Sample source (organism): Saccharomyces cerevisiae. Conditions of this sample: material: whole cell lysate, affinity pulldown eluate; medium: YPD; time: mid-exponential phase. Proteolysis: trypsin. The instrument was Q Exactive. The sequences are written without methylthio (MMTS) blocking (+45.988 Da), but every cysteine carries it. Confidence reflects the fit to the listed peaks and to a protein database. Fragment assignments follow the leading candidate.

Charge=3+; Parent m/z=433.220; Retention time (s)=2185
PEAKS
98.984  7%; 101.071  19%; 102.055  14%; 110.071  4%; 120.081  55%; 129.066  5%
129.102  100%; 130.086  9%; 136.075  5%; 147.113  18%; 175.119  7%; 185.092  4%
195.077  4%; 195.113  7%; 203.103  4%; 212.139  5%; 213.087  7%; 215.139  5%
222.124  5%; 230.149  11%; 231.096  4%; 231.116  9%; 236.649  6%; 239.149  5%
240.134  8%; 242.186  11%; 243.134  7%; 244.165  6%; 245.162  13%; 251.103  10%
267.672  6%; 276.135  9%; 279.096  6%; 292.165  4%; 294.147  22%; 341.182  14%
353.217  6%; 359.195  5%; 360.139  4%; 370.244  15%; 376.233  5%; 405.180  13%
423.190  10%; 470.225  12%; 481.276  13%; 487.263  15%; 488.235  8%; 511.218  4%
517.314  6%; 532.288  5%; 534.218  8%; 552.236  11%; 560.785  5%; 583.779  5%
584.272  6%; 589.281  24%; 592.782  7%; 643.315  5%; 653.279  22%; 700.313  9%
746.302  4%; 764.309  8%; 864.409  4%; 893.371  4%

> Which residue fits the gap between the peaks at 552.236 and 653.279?
The spacing of 101.043 matches threonine (T), whose residue mass is 101.048.

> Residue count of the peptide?
The peptide is 10 residues long.

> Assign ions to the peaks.
mz,ion
147.113,y1 +K
294.147,y2 +M(+15.99)
423.190,y3 +E
552.236,y4 +E
653.279,y5 +T
592.782,y9(2+)
242.186,b2 +LK
370.244,b3 +Q
517.314,b4 +F
129.102,y1-H2O
130.086,y1-NH3
230.149,y2-CH4SO
276.135,y2-H2O
359.195,y3-CH4SO
405.180,y3-H2O
488.235,y4-CH4SO
534.218,y4-H2O
589.281,y5-CH4SO
764.309,y6-NH3
864.409,y7-CH4SO
560.785,y9-CH4SO(2+)
583.779,y9-H2O(2+)
584.272,y9-NH3(2+)
353.217,b3-NH3
360.139,internal TEE
532.288,internal KQFQ
101.071,imm Q
102.055,imm E
120.081,imm F

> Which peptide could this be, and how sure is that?
* LKQFQTEEM(+15.99)K | firm

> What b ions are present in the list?
b2, b3 and b4.

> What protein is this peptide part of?
Importin subunit beta-4 (KAP123, P40069), residues 1075 to 1084.